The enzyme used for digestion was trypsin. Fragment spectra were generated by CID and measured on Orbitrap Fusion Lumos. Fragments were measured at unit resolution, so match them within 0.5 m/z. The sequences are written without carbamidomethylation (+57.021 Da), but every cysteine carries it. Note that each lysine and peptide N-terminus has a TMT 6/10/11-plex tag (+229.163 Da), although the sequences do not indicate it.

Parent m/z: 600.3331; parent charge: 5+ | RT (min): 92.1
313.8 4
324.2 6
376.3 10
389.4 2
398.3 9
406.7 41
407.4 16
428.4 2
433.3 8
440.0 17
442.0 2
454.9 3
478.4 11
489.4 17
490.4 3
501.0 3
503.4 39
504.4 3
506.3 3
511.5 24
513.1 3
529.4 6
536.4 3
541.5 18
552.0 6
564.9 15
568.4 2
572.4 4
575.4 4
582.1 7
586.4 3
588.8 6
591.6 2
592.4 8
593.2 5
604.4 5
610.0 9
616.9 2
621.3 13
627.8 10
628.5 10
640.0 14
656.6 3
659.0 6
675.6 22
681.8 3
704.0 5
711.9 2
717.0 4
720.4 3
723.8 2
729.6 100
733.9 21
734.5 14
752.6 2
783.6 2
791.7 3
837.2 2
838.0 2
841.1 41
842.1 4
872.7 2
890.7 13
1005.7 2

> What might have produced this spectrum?
GPKVDIDAPDVDVHGPDWHLK
Confidence: almost certain

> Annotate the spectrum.
729.6 b17+++, 406.7 y4++, 841.1 b12++, 511.5 y11+++, 733.9 b10++, 541.5 y7++, 489.4 y2, 640.0 b14+++, 890.7 b13++, 478.4 b5++ or y10+++, 627.8 b8++, 376.3 y1, 610.0 y8++, 717.0 y10++, 490.4 y2 iso1, 783.6 b11++, 872.7 y13++

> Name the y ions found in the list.
y1, y2, y4, y7, y8, y10, y11 and y13.

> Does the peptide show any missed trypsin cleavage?
1 (after K3).

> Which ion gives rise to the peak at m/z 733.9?
Peak at m/z 733.9, assigned b10++: the first 10 residues (GPKVDIDAPD), charge 2+.